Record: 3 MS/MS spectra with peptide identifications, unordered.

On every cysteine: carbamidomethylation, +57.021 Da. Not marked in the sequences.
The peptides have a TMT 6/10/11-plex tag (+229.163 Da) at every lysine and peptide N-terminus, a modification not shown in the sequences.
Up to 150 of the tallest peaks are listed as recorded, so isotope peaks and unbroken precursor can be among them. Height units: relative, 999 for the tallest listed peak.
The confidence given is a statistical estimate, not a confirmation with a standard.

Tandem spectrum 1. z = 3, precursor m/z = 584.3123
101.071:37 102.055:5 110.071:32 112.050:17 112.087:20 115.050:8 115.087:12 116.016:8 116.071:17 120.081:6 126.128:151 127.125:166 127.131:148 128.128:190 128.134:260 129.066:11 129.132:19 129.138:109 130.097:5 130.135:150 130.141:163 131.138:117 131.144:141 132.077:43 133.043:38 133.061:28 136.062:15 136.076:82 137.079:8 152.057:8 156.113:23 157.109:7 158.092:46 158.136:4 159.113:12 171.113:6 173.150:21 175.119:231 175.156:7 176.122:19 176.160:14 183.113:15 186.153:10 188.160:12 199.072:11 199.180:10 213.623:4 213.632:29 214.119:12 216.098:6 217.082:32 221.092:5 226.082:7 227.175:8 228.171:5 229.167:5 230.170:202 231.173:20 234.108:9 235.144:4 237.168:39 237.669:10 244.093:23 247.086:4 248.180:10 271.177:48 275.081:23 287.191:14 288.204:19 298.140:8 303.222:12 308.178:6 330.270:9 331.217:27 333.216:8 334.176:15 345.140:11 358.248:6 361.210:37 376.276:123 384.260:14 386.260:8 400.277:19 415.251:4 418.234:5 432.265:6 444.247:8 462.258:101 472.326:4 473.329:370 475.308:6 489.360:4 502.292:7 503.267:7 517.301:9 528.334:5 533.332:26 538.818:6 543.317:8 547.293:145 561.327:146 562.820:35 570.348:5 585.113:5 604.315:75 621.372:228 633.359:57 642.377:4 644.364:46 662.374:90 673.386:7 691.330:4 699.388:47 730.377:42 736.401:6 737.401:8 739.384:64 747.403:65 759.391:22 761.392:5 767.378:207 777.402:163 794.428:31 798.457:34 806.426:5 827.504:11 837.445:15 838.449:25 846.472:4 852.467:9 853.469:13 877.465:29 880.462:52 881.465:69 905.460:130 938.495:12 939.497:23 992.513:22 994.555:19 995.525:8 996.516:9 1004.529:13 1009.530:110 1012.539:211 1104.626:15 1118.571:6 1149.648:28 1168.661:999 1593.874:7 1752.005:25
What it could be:
1) MTVTDQVNCPK (confidence 99%)
Peak annotations:
mz,ion
101.07,imm(Q)
126.13,tag reporter
127.13,tag reporter
127.13,tag reporter
128.13,tag reporter
128.13,tag reporter
129.13,tag reporter
129.14,tag reporter
130.14,tag reporter
130.14,tag reporter
131.14,tag reporter
131.14,tag reporter
133.04,imm(C(cam))
230.17,intact tag
231.17,intact tag isotope
237.17,y2++
237.67,y2++ isotope
333.22,a1
345.14,TDQ internal
361.21,b1
376.28,y1
444.25,b2-H2O
462.26,b2
473.33,y2
533.33,a3
543.32,b3-H2O
561.33,b3
633.36,y3
644.36,b4-H2O
662.37,b4
730.38,y4-NH3
747.40,y4
759.39,b5-H2O
777.40,b5
846.47,y5
877.47,a6
905.46,b6
1004.53,b7
1118.57,b8

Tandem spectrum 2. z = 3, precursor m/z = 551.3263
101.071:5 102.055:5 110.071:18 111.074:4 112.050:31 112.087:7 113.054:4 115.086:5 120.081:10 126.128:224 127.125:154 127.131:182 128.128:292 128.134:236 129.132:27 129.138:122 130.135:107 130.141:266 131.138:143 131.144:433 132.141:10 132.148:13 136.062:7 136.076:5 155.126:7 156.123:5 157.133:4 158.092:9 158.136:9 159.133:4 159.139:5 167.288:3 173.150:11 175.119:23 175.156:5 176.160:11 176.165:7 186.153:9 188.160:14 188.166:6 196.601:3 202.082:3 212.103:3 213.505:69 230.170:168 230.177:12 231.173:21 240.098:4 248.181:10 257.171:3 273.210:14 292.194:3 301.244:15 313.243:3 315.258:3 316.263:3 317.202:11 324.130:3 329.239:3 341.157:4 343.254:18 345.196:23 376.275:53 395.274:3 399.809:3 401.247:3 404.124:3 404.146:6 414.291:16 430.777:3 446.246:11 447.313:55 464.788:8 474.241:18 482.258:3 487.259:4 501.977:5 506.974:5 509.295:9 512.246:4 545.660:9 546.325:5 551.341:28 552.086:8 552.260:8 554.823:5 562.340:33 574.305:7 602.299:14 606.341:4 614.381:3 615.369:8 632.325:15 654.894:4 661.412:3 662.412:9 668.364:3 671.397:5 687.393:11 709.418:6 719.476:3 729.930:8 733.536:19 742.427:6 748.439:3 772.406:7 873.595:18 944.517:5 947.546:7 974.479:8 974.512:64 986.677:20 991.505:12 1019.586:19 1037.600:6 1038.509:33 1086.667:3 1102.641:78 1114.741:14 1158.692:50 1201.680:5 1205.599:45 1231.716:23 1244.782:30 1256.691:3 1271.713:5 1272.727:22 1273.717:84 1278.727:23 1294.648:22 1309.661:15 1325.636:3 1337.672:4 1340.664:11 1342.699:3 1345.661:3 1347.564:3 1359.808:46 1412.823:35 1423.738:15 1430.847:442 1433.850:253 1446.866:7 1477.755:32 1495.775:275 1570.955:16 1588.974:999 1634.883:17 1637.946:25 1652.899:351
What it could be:
1) DEQLGM(+15.99)KK (confidence 90%)
Peak annotations:
mz,ion
101.07,imm(Q)
102.06,imm(E)
126.13,tag reporter
127.13,tag reporter
127.13,tag reporter
128.13,tag reporter
128.13,tag reporter
129.13,tag reporter
129.14,tag reporter
130.14,tag reporter
130.14,tag reporter
131.14,tag reporter
131.14,tag reporter
132.14,tag reporter isotope
132.15,tag reporter isotope
230.17,intact tag
231.17,intact tag isotope
317.20,a1
345.20,b1
376.28,y1
446.25,a2
474.24,b2
545.66,precursor-NH3+++
574.31,a3
602.30,b3
733.54,y2
772.41,b5
873.60,y4-CH4SO
986.68,y5-CH4SO
1114.74,y6-CH4SO

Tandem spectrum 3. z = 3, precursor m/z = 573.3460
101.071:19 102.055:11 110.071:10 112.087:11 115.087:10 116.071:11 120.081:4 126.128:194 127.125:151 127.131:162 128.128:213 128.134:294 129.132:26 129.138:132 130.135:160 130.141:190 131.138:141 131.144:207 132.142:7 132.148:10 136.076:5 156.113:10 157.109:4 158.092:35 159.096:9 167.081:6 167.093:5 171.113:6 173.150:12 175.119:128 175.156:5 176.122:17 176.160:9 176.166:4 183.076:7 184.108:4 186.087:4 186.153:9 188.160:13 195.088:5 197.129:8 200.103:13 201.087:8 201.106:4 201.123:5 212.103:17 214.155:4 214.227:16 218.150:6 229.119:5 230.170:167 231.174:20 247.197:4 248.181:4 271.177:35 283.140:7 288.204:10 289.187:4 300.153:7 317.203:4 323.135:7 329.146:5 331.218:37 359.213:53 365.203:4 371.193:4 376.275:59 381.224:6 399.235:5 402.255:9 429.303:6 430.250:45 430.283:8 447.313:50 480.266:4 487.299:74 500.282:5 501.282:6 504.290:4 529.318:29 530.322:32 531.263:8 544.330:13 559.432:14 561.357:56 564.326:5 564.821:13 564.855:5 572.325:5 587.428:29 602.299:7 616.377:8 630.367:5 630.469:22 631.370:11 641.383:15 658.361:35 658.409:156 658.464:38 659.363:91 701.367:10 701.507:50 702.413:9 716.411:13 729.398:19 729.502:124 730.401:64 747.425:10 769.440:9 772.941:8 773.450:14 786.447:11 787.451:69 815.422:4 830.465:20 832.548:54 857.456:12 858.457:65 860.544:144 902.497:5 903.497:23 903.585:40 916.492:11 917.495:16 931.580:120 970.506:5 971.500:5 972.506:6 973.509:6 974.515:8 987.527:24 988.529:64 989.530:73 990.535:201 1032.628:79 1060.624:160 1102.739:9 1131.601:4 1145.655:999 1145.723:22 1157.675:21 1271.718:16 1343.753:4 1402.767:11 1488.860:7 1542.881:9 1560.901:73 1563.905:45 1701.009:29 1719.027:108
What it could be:
1) KAAMAEPNAK (confidence 99%)
Peak annotations:
mz,ion
102.06,imm(E)
126.13,tag reporter
127.13,tag reporter
127.13,tag reporter
128.13,tag reporter
128.13,tag reporter
129.13,tag reporter
129.14,tag reporter
130.14,tag reporter
130.14,tag reporter
131.14,tag reporter
131.14,tag reporter
132.14,tag reporter isotope
132.15,tag reporter isotope
230.17,intact tag
231.17,intact tag isotope
283.14,PNA internal
376.28,y1
429.30,y2-H2O
430.28,y2-NH3
447.31,y2
544.33,y3-NH3
559.43,a1
561.36,y3
587.43,b1
630.47,a2
641.38,y4-NH3
658.41,y4
658.46,b2
701.51,a3
729.50,b3
769.44,y5-H2O
787.45,y5
832.55,a4
860.54,b4
903.59,a5
931.58,b5
972.51,y7-NH3
973.51,y7-NH3 isotope
989.53,y7
1032.63,a6
1060.62,b6
1131.60,y9
1157.68,b7
1271.72,b8

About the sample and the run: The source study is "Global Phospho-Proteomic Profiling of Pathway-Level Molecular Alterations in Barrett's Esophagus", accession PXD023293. The specimen is from Homo sapiens. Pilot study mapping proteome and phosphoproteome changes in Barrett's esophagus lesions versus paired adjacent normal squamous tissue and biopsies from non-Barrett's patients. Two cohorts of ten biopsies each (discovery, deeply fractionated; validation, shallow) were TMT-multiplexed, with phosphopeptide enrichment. Protease used: trypsin. What were the spectra measured on? Q Exactive HF-X. Charge deconvolution was applied to those fragments whose charge was readable.